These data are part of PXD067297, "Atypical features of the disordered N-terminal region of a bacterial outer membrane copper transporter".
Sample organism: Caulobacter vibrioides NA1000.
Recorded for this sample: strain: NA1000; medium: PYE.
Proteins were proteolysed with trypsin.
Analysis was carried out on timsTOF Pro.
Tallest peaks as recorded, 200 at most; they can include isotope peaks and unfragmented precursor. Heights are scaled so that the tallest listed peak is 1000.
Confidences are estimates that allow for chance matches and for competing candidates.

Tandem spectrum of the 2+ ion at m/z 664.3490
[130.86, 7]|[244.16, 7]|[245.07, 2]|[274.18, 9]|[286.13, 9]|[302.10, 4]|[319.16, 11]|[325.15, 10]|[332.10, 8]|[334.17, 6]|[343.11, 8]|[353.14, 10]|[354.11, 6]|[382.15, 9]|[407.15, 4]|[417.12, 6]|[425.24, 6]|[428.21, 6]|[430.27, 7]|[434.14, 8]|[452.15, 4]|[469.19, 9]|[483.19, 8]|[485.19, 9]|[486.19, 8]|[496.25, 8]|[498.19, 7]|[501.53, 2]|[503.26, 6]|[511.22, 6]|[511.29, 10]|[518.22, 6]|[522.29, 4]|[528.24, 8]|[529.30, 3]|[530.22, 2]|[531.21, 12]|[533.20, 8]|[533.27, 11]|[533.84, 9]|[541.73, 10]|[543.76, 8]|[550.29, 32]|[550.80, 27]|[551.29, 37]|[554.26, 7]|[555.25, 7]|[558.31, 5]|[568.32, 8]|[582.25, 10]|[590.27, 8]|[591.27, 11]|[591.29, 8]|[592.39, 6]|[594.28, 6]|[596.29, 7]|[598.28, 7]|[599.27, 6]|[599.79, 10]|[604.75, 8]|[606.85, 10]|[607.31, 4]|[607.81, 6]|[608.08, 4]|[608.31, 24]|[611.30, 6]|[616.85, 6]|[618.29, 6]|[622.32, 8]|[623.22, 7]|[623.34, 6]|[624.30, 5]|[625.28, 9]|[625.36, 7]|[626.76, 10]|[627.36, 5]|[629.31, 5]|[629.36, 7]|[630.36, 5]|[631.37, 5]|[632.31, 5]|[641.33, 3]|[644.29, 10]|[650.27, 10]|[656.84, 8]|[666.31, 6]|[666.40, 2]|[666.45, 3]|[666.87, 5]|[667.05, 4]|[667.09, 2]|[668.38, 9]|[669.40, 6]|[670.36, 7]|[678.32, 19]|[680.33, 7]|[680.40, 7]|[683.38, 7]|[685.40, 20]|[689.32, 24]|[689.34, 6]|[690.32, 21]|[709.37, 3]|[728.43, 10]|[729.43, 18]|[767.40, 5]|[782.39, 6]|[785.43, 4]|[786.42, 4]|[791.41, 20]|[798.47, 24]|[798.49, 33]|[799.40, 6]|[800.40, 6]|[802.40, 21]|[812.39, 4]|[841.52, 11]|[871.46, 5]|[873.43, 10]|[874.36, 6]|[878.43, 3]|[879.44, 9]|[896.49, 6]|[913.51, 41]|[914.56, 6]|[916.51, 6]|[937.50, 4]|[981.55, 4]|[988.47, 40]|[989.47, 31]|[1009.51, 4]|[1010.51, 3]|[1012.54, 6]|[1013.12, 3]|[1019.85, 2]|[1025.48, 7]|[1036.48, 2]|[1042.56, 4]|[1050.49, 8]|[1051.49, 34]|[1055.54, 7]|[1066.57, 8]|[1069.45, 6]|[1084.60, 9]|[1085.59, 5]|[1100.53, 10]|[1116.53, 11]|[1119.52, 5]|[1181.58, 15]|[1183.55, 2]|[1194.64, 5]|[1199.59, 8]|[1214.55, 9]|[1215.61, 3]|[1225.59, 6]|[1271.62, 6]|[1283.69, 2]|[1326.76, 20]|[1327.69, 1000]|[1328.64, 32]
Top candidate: LDGEDLRPLGDK - fairly confident
Elemental formula: C56H94N16O21; Theoretical neutral mass: 1326.6779 Da; Precursor mass error: +4.1 ppm; Share of listed intensity explained: 50%; Bond coverage: 10 of 11; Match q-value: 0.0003
Peak annotations: 1327.69 prec | 913.51 y8 | 798.49 y7 | 550.29 y10^2+ | 685.40 y6 | 1181.58 b11 | 319.16 y3 | 511.29 y5-H2O | 668.38 y6-NH3 | 625.28 b6-H2O | 1066.57 b10 | 591.29 b11^2+ | 896.49 y8-NH3 | 607.81 y11^2+ | 799.40 b7 | 1042.56 y9 | 1009.51 b9 | 529.30 y5 | 878.43 b8-H2O | 530.22 b5
Probable second peptide in the scan: NVQDAIADAEQR [z=2] - 503.26 y4 | 528.24 b5 | 618.29 y5 | 689.32 y6 | 802.40 y7 | 988.47 y9 | 1116.53 y10